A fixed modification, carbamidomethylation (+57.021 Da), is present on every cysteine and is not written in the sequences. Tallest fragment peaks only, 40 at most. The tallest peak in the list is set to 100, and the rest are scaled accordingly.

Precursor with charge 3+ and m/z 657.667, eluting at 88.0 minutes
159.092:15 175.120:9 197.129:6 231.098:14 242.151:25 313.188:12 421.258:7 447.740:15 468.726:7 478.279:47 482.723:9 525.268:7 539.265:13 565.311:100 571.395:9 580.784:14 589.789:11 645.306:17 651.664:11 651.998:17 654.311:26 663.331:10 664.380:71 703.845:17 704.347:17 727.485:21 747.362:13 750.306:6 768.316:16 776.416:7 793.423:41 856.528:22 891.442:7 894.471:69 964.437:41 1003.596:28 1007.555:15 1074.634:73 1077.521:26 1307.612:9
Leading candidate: WDPHTMPVITEVSGFVR
Assignment confidence: very high
Modified residues: none | Matched intensity: 76% | Observed mass: 1969.979 Da | Termini: one end was not made by the enzyme
Labelled peaks:
ion	m/z
imm W	159.092
y_1	175.120
internal-PV	197.129
internal-TE	231.098
y_3	421.258
y_8++	447.740
y_4	478.279
b_8++	482.723
b_9++	539.265
y_5	565.311
b_10-H2O++	580.784
b_10++	589.789
b_11-H2O++	645.306
precursor-H2O+++	651.664
precursor-NH3+++	651.998
b_11++	654.311
internal-PHTMPV	663.331
y_6	664.380
b_12++	703.845
b_12++ isotope	704.347
b_13++	747.362
b_6-H2O	750.306
b_6	768.316
y_7	793.423
y_8	894.471
b_8	964.437
y_9	1007.555
b_9	1077.521
b_11	1307.612

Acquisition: Sample: Escherichia coli. Recorded for this sample: fraction: peptide SEC fraction 10. The sample was digested using trypsin. The instrument was Orbitrap Fusion Lumos, and the fragmentation method was HCD.